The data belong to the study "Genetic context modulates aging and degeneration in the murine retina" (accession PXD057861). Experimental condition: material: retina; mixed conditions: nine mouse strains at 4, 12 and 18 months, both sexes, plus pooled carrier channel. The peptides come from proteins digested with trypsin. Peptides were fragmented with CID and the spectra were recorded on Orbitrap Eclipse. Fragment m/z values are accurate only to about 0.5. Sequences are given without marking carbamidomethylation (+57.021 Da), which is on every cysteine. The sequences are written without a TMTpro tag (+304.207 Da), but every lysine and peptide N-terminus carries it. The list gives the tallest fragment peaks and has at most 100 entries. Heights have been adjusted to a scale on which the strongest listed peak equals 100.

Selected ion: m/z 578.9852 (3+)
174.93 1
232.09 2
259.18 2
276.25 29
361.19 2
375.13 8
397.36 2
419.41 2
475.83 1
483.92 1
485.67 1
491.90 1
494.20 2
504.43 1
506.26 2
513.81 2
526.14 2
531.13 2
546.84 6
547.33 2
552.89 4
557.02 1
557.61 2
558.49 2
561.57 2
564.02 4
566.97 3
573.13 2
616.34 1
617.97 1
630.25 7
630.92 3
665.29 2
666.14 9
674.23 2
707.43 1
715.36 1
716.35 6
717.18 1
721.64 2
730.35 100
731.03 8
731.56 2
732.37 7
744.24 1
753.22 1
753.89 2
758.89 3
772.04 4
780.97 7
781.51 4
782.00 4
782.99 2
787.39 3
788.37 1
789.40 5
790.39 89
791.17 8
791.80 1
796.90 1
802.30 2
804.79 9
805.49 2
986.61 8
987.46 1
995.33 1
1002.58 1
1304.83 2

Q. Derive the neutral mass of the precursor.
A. Applying (m/z − 1.00728) × 3 yields 1733.934 Da.

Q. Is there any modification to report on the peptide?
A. No modifications to list.

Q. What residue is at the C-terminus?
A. R, that is, arginine.

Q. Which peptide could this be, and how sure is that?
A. NSSRPSQVVAETR, 99%

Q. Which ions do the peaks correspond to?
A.
- 276.25: y2
- 375.13: b4^2
- 573.13: prec-18^3
- 630.25: b9^2
- 666.14: b10^2
- 674.23: y6
- 730.35: b11^2
- 732.37: b4-17
- 772.04: b12-18^2
- 780.97: b12^2
- 986.61: y9
- 987.46: y9+i

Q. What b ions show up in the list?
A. b4, b9, b10, b11 and b12.